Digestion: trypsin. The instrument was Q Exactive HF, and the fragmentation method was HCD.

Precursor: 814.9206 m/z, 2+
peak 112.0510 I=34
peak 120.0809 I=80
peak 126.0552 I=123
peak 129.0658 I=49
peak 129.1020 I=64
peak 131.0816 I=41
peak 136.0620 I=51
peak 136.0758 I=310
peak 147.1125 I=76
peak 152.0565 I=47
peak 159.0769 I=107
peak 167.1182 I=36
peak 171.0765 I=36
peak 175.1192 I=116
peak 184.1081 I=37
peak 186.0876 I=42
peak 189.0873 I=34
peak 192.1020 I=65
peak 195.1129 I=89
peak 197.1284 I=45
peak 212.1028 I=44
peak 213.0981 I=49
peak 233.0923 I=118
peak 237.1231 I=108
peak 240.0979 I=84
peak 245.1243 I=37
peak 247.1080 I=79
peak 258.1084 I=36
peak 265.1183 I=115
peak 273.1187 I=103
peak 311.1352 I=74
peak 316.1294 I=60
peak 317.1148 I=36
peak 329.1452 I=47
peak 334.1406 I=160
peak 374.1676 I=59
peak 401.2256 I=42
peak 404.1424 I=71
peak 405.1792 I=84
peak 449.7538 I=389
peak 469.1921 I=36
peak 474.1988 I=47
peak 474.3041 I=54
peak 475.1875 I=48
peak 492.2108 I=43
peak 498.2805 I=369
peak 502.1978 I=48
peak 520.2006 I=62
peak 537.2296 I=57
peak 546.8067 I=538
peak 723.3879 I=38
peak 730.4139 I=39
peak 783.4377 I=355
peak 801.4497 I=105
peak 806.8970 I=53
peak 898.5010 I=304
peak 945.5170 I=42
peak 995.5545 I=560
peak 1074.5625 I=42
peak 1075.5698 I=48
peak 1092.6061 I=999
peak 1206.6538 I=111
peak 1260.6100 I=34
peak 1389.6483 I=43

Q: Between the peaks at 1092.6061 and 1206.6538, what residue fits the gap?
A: Gap 114.0477: asparagine (N), residue mass 114.0429.

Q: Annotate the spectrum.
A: y1 +R (175.1192), y4 +LVS (474.3041), y7 +PTE (801.4497), y7^2 (401.2256), y8 +P (898.5010), y8^2 (449.7538), y9 +P (995.5545), y9^2 (498.2805), y10 +P (1092.6061), y10^2 (546.8067), y11 +N (1206.6538), b2 +YT (265.1183), b5 +SAN (537.2296), y2-NH3 (245.1243), y7-H2O (783.4377), y10-NH3 (1075.5698), b2-H2O (247.1080), b3-H2O (334.1406), b4-H2O (405.1792), b5-NH3 (520.2006), a2 (237.1231), internal SA-CO (131.0816), internal SA (159.0769), internal PP-CO (167.1182), internal TS-H2O (171.0765), internal NP-CO (184.1081), internal AN (186.0876), internal TS (189.0873), internal PP (195.1129), internal NP (212.1028), internal SAN (273.1187), internal TSAN (374.1676), imm. Y (136.0758)

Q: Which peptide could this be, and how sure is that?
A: YTSANPPPPTELVSR
How sure: 99%

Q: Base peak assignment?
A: Peak at m/z 1092.6061, assigned y10: the last 10 residues (PPPPTELVSR), charge 1+.

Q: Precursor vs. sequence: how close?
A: Error in ppm: +3.7 (calculated m/z 814.9176).

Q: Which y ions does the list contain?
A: y1, y4, y7, y8, y9, y10 and y11.

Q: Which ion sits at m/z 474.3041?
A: m/z 474.3041 is labelled y4, which refers to the last 4 residues (LVSR), charge 1+.